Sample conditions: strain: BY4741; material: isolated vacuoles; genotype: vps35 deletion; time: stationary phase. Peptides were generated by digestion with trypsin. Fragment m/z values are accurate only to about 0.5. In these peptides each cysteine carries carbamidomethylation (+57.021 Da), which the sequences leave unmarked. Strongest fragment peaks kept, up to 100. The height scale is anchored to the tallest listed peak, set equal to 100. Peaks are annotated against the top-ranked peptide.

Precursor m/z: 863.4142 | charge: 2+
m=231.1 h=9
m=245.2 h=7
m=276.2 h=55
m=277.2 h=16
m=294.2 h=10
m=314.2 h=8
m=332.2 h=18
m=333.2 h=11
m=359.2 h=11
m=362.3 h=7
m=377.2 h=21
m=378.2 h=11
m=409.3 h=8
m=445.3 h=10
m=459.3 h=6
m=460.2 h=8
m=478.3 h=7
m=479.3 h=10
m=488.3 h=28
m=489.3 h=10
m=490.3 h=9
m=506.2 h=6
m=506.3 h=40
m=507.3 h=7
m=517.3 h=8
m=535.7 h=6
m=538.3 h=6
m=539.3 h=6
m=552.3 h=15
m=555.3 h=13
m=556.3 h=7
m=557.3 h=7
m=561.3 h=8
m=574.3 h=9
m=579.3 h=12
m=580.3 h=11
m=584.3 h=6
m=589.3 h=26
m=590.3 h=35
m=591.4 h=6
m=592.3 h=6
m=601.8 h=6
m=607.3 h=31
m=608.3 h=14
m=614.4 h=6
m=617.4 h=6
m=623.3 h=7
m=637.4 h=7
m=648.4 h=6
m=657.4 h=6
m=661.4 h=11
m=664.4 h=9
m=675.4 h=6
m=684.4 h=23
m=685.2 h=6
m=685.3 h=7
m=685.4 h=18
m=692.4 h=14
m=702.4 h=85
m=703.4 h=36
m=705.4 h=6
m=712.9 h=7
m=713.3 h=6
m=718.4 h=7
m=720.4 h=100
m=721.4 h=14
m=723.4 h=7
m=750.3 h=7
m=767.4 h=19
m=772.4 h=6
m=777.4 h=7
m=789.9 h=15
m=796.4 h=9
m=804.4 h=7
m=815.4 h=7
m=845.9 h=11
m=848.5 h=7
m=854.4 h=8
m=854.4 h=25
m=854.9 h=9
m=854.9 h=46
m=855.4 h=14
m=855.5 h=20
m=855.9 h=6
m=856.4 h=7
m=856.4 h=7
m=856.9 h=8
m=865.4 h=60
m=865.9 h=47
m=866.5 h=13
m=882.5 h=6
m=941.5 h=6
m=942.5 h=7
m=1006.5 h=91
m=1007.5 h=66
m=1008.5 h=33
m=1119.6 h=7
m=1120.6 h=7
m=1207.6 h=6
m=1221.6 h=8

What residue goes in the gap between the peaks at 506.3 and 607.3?
Gap of 101.0 observed, consistent with residue mass 101.0 for threonine (T).

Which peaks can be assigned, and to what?
294.2: y2 +FK
552.3: y4 +EE
796.4: y6 +ED
1006.5: y8 +PL
1119.6: y9 +I
675.4: y11^2+ +ET
789.9: y13^2+ +QT
276.2: b2 +FQ
377.2: b3 +T
506.3: b4 +E
607.3: b5 +T
720.4: b6 +I
359.2: b3-H2O
488.3: b4-H2O
589.3: b5-H2O
590.3: b5-NH3
702.4: b6-H2O
478.3: a4
579.3: a5
692.4: a6
854.4: p-H2O^2+
507.3: b4 13C
591.4: b5-NH3 13C
608.3: b5 13C
703.4: b6-H2O 13C
721.4: b6 13C
1007.5: y8 13C

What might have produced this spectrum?
FQTETIPLEDEEFK
Posterior probability: 0.99

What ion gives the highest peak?
m/z 720.4 is due to b6, that is, the first 6 residues (FQTETI), charge 1+.

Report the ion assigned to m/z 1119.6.
The peak at m/z 1119.6 is assigned to y9, which represents the last 9 residues (IPLEDEEFK), charge 1+.